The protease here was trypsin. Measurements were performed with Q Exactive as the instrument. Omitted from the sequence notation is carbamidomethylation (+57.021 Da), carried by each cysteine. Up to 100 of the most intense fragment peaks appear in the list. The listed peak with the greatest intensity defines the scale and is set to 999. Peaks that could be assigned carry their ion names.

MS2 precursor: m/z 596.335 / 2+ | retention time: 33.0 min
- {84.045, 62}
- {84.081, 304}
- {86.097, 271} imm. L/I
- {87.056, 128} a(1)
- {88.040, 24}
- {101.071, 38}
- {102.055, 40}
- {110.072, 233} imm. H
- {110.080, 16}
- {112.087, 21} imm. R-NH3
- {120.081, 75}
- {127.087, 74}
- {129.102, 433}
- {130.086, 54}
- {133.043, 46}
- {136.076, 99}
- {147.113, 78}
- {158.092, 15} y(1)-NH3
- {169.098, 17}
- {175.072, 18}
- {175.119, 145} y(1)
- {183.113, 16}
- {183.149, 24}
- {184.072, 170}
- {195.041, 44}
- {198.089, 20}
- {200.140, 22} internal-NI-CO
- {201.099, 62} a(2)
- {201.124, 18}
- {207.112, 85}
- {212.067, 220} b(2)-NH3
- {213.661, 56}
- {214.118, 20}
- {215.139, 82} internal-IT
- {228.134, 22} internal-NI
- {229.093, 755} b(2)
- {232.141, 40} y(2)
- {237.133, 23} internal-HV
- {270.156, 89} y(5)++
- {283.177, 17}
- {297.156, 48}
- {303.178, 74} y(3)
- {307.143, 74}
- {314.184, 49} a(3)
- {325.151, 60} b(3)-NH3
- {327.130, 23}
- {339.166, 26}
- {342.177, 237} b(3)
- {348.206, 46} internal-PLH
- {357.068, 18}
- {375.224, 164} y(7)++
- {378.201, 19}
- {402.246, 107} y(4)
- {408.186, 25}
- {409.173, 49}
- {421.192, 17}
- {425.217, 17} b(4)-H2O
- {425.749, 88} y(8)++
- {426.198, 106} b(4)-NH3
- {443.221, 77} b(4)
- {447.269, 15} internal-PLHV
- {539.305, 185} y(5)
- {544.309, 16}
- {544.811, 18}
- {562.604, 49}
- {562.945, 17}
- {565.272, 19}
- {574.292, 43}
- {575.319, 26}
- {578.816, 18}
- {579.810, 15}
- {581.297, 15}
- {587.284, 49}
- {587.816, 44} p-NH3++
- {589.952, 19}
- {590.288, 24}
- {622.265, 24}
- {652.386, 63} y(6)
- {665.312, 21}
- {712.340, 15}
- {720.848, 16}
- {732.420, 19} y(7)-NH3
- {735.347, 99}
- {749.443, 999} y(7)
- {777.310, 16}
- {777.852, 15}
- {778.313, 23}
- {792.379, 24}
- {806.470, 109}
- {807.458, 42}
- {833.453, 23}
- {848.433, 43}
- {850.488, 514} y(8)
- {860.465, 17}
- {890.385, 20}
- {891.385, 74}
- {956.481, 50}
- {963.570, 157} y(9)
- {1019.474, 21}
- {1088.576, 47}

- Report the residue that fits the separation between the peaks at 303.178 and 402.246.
  Peak-to-peak difference 99.068; matches valine (V), residue mass 99.068.

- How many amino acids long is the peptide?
  A total of 11 residues.

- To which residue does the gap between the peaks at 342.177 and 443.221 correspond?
  The distance between the peaks is 101.044, which fits the residue mass of threonine (T), 101.048.

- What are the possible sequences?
  NNITPLHVAGR, probability 99%

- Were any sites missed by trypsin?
  Zero.

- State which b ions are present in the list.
  b2, b3 and b4.

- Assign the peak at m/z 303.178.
  m/z: 303.178 | Ion: y(3) | Description: the last 3 residues (AGR), charge 1+